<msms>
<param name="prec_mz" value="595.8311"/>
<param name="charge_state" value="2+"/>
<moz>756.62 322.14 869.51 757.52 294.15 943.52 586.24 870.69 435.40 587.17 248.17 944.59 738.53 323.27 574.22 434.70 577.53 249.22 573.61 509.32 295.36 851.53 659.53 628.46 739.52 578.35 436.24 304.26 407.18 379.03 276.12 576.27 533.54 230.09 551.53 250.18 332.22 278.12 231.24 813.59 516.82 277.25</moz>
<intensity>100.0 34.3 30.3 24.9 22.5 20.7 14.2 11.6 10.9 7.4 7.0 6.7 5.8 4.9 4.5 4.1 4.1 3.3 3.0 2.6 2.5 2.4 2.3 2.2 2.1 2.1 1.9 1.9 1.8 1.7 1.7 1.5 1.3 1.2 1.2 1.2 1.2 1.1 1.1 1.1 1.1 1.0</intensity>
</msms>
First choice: (cam)-TYIPPKGETK
Match probability: 85%
Modifications: carbamidomethylation on the N-terminus
Formula: C54H87N13O17
Error: +11.2 ppm
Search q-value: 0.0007
Protein match: High mobility group protein B1 (Hmgb1, P63158)
Species: Mus musculus
Residues the ladder does not order: T1-Y2, P5-E8, T9-K10
Explained peaks: y2 248.17 | a2 294.15 | b2 322.14 | b3 435.40 | b3+i 436.24 | y6 659.53 | y7-H2O 738.53 | y7 756.62 | y8-H2O 851.53 | y8 869.51 | y8+i 870.69 | b8 943.52 | b8+i 944.59

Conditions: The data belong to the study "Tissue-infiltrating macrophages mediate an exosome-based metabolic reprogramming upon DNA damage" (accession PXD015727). The specimen is from Mus musculus. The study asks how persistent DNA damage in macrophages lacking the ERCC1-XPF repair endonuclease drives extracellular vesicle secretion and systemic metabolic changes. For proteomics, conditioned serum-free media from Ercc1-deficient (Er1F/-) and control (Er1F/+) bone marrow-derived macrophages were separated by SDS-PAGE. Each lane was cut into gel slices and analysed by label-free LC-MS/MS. Sample conditions: run type: fraction series; material: bone marrow-derived macrophage conditioned medium; medium: serum-free medium; time: 24 hours culture; extract: SDS-PAGE gel slices, in-gel trypsin digest. Proteins were digested with trypsin. Spectra from LTQ Orbitrap. Expect fragment mass errors of up to 0.5 m/z.